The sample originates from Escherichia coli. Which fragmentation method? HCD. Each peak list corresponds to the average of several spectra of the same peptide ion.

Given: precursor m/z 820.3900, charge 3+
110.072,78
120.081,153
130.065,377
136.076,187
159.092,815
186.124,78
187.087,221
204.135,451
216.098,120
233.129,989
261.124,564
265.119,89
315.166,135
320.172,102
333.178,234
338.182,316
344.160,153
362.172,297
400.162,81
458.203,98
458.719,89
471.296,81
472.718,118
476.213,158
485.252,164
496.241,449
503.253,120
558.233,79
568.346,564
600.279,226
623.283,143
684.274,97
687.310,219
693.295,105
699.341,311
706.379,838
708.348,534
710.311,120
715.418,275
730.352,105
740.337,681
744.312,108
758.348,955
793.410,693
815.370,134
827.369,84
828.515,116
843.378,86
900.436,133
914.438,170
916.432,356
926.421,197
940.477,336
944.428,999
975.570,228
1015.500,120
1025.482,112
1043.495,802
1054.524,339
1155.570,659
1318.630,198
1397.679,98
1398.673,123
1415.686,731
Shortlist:
  SIHFDSAWVPYTN[Deamidated]FSPIYEGK: 0.99
Mods: deamidation on N13
Elemental formula: C117H159N25O34
Backbone bonds with an ion: 13 of 20
From protein: Inducible lysine decarboxylase (cadA, P0A9H3)
Taxon: Escherichia coli
Ion assignments: 110.072 (imm(H)), 120.081 (imm(F)), 136.076 (imm(Y)), 159.092 (imm(W)), 186.124 (y2-H2O), 204.135 (y2), 233.129 (int(PY-CO)), 261.124 (int(PY)), 265.119 (int(YT)), 315.166 (y3-H2O), 320.172 (b3-H2O), 333.178 (y3), 338.182 (b3), 344.160 (b6^2+), 362.172 (int(PYT)), 400.162 (int(HFD)), 472.718 (b8^2+), 485.252 (b4), 496.241 (y4), 503.253 (int(PIYE)), 600.279 (b5), 687.310 (b6), 706.379 (y6), 730.352 (a7), 740.337 (b7-H2O), 758.348 (b7), 793.410 (y7), 916.432 (a8), 926.421 (b8-H2O), 940.477 (y8), 944.428 (b8), 1015.500 (a9), 1025.482 (b9-H2O), 1043.495 (b9)